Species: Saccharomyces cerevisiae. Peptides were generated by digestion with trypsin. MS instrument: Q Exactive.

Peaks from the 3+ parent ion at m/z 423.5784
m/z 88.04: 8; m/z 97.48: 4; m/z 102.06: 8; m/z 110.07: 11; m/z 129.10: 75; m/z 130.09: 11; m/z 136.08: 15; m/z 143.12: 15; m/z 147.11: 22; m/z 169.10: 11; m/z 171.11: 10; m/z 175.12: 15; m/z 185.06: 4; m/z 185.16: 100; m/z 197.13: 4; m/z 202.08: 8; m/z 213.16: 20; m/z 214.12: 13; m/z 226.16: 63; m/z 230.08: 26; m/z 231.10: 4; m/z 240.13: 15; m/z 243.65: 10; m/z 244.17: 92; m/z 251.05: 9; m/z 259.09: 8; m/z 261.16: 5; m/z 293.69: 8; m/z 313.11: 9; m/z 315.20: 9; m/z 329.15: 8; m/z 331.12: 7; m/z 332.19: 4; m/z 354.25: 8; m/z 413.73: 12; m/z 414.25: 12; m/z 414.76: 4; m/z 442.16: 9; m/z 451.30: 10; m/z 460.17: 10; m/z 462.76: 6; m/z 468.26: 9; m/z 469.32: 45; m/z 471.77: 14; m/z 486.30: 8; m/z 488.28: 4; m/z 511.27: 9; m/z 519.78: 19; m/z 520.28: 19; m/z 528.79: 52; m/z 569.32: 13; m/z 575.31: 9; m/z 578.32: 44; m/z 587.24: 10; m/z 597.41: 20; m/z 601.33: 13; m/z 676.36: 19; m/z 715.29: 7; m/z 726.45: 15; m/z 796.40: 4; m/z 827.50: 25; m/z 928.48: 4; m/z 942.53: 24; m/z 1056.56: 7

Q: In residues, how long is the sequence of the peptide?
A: Its length is 11 residues.

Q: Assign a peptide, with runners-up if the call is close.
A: IVNDTEKPKPK [99%]

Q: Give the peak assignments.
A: 88.04 immonium D, 102.06 immonium E, 129.10 y1-18, 130.09 y1-17, 147.11 y1, 185.16 a2, 202.08 internal ND-28, 213.16 b2, 214.12 internal VN, 226.16 y2-18, 230.08 internal ND, 231.10 internal TE, 244.17 y2, 313.11 internal NDT-18, 329.15 internal VND, 331.12 internal NDT, 354.25 y3-18, 414.25 y7^2, 451.30 y4-18, 460.17 internal NDTE, 462.76 y8-18^2, 469.32 y4, 471.77 y8^2, 519.78 y9-18^2, 520.28 y9-17^2, 528.79 y9^2, 569.32 y10-18^2, 578.32 y10^2, 597.41 y5, 726.45 y6, 827.50 y7, 942.53 y8, 1056.56 y9

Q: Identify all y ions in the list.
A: y1, y2, y4, y5, y6, y7, y8, y9 and y10.